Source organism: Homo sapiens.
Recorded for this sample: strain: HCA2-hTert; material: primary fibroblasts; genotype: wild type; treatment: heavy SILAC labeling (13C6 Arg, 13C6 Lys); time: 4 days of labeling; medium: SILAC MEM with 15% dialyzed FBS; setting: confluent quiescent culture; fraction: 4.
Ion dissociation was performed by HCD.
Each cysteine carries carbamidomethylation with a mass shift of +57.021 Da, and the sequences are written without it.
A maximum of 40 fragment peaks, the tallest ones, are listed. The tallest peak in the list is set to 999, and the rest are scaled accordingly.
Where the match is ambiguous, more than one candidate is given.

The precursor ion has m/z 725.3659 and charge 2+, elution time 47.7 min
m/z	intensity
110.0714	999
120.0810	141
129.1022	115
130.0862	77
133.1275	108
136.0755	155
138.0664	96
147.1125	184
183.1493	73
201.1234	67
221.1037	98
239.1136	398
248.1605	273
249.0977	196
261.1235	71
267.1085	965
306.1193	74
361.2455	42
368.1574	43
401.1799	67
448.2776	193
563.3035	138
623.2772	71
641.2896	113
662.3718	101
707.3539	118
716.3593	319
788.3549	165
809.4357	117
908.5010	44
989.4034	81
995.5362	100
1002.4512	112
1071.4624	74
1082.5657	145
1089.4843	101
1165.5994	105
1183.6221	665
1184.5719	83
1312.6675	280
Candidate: HETSSVFVDSLTK
Confidence: 99%
Intensity explained: 87% | Bond coverage: 12 of 12 | Organism: Homo sapiens
Annotation: 110.0714 -> immonium H | 120.0810 -> immonium F | 129.1022 -> y1-H2O | 130.0862 -> y1-NH3 | 147.1125 -> y1 | 201.1234 -> internal-SL | 239.1136 -> a2 | 248.1605 -> y2 | 249.0977 -> b2-H2O | 267.1085 -> b2 | 361.2455 -> y3 | 368.1574 -> b3 | 448.2776 -> y4 | 563.3035 -> y5 | 623.2772 -> b6-H2O | 641.2896 -> b6 | 662.3718 -> y6 | 716.3593 -> precursor-H2O^2+ | 788.3549 -> b7 | 809.4357 -> y7 | 908.5010 -> y8 | 995.5362 -> y9 | 1002.4512 -> b9 | 1071.4624 -> b10-H2O | 1082.5657 -> y10 | 1089.4843 -> b10 | 1165.5994 -> y11-H2O | 1183.6221 -> y11 | 1184.5719 -> b11-H2O | 1312.6675 -> y12